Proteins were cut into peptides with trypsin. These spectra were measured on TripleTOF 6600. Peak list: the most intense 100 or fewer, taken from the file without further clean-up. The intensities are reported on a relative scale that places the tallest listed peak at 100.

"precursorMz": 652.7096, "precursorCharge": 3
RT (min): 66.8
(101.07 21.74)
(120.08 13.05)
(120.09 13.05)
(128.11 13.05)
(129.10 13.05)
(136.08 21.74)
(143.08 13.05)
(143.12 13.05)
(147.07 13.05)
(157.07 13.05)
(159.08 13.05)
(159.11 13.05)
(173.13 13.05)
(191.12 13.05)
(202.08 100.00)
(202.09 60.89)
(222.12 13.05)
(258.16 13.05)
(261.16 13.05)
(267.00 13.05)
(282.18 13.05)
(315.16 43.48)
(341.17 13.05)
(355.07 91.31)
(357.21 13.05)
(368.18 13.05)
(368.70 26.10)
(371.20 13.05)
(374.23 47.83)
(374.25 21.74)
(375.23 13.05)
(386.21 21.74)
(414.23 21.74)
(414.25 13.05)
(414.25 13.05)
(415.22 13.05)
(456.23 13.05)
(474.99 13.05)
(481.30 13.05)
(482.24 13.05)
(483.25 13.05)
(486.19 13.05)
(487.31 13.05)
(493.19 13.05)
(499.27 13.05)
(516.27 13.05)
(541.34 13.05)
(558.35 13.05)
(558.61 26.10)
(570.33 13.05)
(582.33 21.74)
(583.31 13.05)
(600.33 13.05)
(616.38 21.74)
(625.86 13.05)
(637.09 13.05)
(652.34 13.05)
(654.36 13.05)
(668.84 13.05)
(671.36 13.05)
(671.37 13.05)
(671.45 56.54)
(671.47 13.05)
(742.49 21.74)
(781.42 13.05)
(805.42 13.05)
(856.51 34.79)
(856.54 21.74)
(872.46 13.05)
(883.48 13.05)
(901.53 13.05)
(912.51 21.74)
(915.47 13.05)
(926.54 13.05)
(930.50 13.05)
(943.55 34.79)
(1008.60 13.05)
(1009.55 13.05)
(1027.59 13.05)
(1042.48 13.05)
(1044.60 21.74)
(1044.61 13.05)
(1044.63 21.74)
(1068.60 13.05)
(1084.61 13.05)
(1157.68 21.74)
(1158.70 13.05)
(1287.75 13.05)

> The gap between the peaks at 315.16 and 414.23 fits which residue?
Peak-to-peak difference 99.07; matches valine (V), residue mass 99.07.

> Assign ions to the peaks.
y2 261.16; y3 374.23; y4 487.31; y5 558.35; y6 671.45; y7 742.49; y8 856.54; y9 943.55; y10 1044.61; y11 1157.68; b2 202.08; b3 315.16; b4 414.23; b6 600.33; b7 671.37; b9 912.51; y1-H2O 129.10; y3-NH3 357.21; y5-NH3 541.34; y9-NH3 926.54; y10-NH3 1027.59; y11-H2O++ 570.33; b5-H2O 483.25; b6-H2O 582.33; b6-NH3 583.31; b7-NH3 654.36; b8-H2O 781.42; internal-SVAQ 386.21; immonium Q 101.07; y11 M+1 1158.70

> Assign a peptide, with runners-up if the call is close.
SNIVSVAQLTSNALAIINK
Probability correct: 0.99